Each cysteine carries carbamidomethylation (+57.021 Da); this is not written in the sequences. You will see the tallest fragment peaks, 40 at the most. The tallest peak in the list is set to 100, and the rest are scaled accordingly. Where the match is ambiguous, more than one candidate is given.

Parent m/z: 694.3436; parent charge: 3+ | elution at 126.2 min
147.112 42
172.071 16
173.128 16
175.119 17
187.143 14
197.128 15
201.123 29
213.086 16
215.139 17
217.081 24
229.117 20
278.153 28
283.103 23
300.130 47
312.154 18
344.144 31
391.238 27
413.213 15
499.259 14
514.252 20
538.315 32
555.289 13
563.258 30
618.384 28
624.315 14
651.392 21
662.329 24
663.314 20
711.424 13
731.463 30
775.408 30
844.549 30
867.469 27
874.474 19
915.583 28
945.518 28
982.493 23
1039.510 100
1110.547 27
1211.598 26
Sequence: NGQLAASVETAGDSELFLMK - firm, 99%
Mods: none | Monoisotopic mass: 2080.0147 Da | Share of listed intensity explained: 51% | Cleavages seen: 13 of 19 | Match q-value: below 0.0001 | Source protein: Fascin (Fscn1, Q61553) | Species: Mus musculus | Order not shown by the fragments: N1-G2, S7-E9, S14-E15, L16-F17
Annotation: 1039.51 y9, 300.13 b3, 147.11 y1, 201.12 internal VE-CO, 278.15 y2, 1110.55 y10, 867.47 y7, 391.24 y3, 1211.60 y11, 217.08 internal SE, 283.10 b3-NH3, 982.49 y8, 651.39 y5, 229.12 internal VE, 172.07 b2, 413.21 b4, 624.32 b7-H2O, 555.29 b6

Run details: The sample under study is from Mus musculus. Sample details: material: whole brain; genotype: microglia-specific Grb2 knockout (Cx3cr1-Cre Grb2 fl/fl); health: hydrocephalus. The protease used was trypsin. The spectra come from Q Exactive Plus, and fragmentation was by HCD.